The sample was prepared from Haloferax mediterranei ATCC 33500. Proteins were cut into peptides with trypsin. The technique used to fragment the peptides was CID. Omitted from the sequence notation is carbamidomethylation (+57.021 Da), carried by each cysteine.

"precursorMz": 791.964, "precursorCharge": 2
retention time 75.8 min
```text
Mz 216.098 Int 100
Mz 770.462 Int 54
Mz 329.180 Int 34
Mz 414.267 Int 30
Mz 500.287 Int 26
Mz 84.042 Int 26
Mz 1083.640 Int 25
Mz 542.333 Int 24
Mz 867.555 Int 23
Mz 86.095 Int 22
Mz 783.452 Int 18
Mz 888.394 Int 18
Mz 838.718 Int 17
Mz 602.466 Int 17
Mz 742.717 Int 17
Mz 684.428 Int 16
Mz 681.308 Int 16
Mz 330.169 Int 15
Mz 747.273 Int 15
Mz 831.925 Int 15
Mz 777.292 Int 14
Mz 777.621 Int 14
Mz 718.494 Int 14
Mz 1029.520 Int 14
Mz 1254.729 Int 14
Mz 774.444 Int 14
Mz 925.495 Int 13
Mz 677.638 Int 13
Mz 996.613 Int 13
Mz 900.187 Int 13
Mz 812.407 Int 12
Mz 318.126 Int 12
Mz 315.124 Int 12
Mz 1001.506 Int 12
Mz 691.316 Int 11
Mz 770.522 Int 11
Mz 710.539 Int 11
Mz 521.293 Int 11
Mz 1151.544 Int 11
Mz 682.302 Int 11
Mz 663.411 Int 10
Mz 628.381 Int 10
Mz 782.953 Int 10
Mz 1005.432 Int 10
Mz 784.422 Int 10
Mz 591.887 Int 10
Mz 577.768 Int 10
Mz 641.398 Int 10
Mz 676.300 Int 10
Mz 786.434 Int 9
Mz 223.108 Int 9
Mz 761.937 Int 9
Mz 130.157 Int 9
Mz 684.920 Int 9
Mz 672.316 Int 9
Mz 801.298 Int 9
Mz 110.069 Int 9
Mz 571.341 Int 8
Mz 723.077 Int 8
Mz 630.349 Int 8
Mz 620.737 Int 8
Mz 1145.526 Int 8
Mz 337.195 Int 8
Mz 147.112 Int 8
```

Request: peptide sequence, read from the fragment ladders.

The precursor ion at m/z 791.964 carries charge 2+, so its neutral mass is 1581.913 Da.

We read the y series from the C-terminus, starting from water plus a proton (19.018):
y1 147.112: +128.094 = K
y? 414.267: +267.155 = an unassigned stretch
y? 542.333: +128.066 = Q
y? 641.398: +99.065 = V
y? 867.555: +226.157 = a mass that would fit L/I + L/I
y? 996.613: +129.058 = E
y? 1083.640: +87.027 = S
y? 1254.729: +171.089 = K(+43.01)
MH+ exceeds the last y ion by 328.19, corresponding to an unassigned stretch

In the b series, reading runs from the N-terminus and begins at a proton (1.007):
b2 216.098: +215.091 = maybe N + T, or Q + S; order not shown
b3 329.180: +113.082 = L/I
b4 500.287: +171.107 = K(+43.01)

These steps get as far as <gap 215.091>LK[Carbamyl]SE<gap 226.157>VQ<gap 267.155>K, leaving the gaps open. Mass does not tell L from I, so L stands for either.

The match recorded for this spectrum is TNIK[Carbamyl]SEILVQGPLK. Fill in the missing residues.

215.091 Da is TN, whose residues add up to 215.091.
226.157 Da is IL, whose residues add up to 226.168.
267.155 Da is GPL, whose residues add up to 267.158.
Its calculated mass is 1581.909 Da, and the precursor gives 1581.913.

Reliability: 0.90
Marked peaks:
| m/z | ion |
|---|---|
| 216.098 | b2+ |
| 329.180 | b3+ |
| 414.267 | y4+ |
| 500.287 | b4+ |
| 1083.640 | y10+ |
| 542.333 | y5+ |
| 867.555 | y8+ |
| 86.095 | immonium L/I |
| 783.452 | precursor-NH3++ |
| 684.428 | y12++ |
| 1254.729 | y11+ |
| 925.495 | b8-NH3+ |
| 996.613 | y9+ |
| 812.407 | b7-NH3+ |
| 521.293 | b9++ |
| 782.953 | precursor-H2O++ |
| 641.398 | y6+ |
| 147.112 | y1+ |